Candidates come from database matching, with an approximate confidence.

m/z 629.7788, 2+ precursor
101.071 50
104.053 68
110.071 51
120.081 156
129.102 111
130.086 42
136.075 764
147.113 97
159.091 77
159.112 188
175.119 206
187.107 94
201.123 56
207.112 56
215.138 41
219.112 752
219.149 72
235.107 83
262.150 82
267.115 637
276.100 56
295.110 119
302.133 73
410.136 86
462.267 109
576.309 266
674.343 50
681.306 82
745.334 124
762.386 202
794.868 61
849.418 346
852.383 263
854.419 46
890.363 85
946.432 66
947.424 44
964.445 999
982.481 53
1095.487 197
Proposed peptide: YMDSWNTVSR, very high, 99%
Elemental formula: C54H79N15O18S
Calculated monoisotopic mass: 1257.5448 Da
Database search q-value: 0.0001
Protein: Mitochondrial import inner membrane translocase subunit (LOC116303944, A0A6P8IT84)
Location: 73-82
Order not fixed by the main ion series: T7-V8
Matched peaks: 175.119 = y(1) +R, 262.150 = y(2) +S, 462.267 = y(4) +TV, 576.309 = y(5) +N, 762.386 = y(6) +W, 849.418 = y(7) +S, 964.445 = y(8) +D, 1095.487 = y(9) +M, 295.110 = b(2) +YM, 410.136 = b(3) +D, 946.432 = y(8)-H2O, 947.424 = y(8)-NH3, 267.115 = a(2), 159.112 = internal VS-CO, 187.107 = internal VS, 201.123 = internal TV, 104.053 = imm. M, 136.075 = imm. Y, 159.091 = imm. W

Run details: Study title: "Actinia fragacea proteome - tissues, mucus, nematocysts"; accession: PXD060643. This one is from Actinia fragacea. Experimental condition: material: nematocysts; extract: SDT buffer protein extract, trypsin digest. Proteolysis was carried out with trypsin. Note that the instrument was Q Exactive HF.